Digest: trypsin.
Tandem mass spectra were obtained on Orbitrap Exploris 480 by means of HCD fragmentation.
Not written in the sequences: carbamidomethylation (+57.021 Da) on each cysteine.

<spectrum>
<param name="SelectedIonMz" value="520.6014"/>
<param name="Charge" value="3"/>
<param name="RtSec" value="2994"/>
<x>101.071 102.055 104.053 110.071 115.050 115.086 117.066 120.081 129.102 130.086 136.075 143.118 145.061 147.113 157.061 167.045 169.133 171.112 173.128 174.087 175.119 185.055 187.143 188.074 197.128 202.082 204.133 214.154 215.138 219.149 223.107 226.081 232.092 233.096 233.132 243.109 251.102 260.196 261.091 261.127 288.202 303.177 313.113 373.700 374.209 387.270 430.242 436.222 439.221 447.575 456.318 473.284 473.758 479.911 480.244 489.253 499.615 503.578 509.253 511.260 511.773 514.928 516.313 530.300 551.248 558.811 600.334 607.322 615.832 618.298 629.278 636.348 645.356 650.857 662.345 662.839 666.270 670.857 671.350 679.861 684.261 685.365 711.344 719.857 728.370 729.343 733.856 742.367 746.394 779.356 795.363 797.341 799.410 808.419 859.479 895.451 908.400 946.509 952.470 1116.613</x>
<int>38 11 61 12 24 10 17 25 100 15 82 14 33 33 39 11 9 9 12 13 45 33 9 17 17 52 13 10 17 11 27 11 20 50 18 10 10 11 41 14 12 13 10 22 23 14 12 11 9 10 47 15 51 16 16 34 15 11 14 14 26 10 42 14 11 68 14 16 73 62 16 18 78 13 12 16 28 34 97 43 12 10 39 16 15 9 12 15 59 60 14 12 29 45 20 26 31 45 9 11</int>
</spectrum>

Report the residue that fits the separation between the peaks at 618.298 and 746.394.
Here the gap is 128.096, a match for lysine (K) with its residue mass of 128.095.

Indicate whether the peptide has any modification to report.
Modifications to report: none.

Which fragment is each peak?
| m/z | ion |
|---|---|
| 101.071 | imm. Q |
| 102.055 | imm. E |
| 174.087 | a2 |
| 175.119 | y1 |
| 185.055 | b2-NH3 |
| 202.082 | b2 |
| 303.177 | y2 |
| 313.113 | b3-NH3 |
| 373.700 | y5^2 |
| 430.242 | y6^2 |
| 473.758 | y7^2 |
| 489.253 | y3 |
| 514.928 | parent-NH3^3 |
| 530.300 | y8^2 |
| 558.811 | y9^2 |
| 607.322 | y10-NH3^2 |
| 615.832 | y10^2 |
| 618.298 | y4 |
| 670.857 | y11-H2O^2 |
| 671.350 | y11-NH3^2 |
| 679.861 | y11^2 |
| 746.394 | y5 |
| 859.479 | y6 |
| 946.509 | y7 |
| 1116.613 | y9 |

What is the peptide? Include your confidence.
1. SNQNGLSIKEWQR - very strong, 99%
Probably mixed in: SGSYEEVLR (2+), giving b2 145.061, b3 232.092, y2 288.202, y3 387.270, y4 516.313, y5 645.356, y6 808.419, y7 895.451, y8 952.470